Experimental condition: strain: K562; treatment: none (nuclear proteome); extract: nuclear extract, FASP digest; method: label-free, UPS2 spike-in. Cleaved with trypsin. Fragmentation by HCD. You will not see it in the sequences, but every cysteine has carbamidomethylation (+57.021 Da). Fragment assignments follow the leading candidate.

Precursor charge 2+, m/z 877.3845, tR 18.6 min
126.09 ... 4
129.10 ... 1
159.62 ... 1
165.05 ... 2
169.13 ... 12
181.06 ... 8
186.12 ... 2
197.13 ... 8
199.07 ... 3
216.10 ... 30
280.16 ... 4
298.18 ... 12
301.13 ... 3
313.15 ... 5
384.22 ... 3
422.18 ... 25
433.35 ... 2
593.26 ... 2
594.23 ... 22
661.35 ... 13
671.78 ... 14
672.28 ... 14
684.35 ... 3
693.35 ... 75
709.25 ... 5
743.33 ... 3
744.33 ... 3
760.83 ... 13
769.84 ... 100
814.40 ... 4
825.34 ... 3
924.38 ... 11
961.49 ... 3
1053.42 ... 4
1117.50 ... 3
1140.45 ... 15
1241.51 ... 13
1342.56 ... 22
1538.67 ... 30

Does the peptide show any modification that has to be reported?
No, none.

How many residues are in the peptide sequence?
Length: 16 residues.

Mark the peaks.
y3 at 422.18, y5 at 594.23, y6 at 709.25, y8 at 924.38, y9 at 1053.42, y10 at 1140.45, y11 at 1241.51, y12 at 1342.56, y12++ at 671.78, y14 at 1538.67, y14++ at 769.84, b2 at 216.10, b3 at 313.15, y14-H2O++ at 760.83, b2-NH3 at 199.07, internal PV-CO at 169.13, internal PV at 197.13, internal PVT-H2O at 280.16, internal PVT at 298.18, y12++ 13C at 672.28

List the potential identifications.
SQPVTTSESKDGDSCR
Certainty: 99%

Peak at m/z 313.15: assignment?
You are looking at b3 at m/z 313.15, which corresponds to the first 3 residues (SQP), charge 1+.

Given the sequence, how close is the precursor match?
By calculation the m/z is 877.3865, which means an error of -2.3 ppm.

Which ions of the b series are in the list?
b2 and b3.